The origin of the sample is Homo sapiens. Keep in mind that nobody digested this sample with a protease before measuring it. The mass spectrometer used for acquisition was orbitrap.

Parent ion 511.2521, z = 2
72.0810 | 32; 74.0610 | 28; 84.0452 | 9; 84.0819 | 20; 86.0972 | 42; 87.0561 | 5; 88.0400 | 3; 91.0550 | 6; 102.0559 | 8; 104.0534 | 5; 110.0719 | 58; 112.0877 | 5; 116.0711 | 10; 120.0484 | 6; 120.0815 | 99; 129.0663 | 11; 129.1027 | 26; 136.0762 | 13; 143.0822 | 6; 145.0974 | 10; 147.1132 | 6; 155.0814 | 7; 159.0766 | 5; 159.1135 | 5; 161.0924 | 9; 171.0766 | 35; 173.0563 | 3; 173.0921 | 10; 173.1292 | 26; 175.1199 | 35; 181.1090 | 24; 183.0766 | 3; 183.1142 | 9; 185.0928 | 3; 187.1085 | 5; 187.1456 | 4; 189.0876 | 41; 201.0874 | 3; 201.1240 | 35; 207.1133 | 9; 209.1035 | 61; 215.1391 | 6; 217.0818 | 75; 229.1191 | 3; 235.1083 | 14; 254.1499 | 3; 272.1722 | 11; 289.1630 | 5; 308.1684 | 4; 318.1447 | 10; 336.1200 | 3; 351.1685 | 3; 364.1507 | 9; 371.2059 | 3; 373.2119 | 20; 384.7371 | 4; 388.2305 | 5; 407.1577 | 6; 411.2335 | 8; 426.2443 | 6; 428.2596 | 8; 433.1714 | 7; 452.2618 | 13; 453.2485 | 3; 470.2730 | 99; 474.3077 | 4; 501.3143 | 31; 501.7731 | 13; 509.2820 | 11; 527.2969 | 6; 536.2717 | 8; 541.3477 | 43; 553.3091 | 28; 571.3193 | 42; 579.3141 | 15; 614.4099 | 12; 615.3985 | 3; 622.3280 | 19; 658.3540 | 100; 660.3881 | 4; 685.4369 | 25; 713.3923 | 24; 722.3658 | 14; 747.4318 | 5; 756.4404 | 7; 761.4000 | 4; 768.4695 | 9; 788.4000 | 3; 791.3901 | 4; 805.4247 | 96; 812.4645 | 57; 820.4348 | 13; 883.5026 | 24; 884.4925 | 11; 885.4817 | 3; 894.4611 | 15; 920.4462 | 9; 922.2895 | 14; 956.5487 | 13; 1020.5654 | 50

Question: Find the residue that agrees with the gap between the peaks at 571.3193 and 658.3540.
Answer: Subtraction gives 87.0347, which matches the residue mass of serine (S) (87.0320).

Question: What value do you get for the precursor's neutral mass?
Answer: 1020.490 Da, found by subtracting 1.00728 from the m/z and multiplying the difference by 2.

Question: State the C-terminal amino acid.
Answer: Arginine [R].

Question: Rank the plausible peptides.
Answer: TDFSTPTPR (0.99)

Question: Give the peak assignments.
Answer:
658.3540,y6+
120.0815,imm. F
470.2730,y4+
805.4247,y7+
217.0818,b2+
571.3193,y5+
189.0876,a2+
175.1199,y1+
74.0610,a1+
553.3091,y5-H2O+
452.2618,y4-H2O+
272.1722,y2+
364.1507,b3+
920.4462,y8+
433.1714,b4-H2O+
112.0877,imm. R-NH3
453.2485,y4-NH3+
788.4000,y7-NH3+
88.0400,imm. D
Another precursor seems to contribute: HAVGDIPGVR [z=2] - b2+ 209.1035, y4+ 428.2596, y5+ 541.3477, y7+ 713.3923, y8+ 812.4645, y9+ 883.5026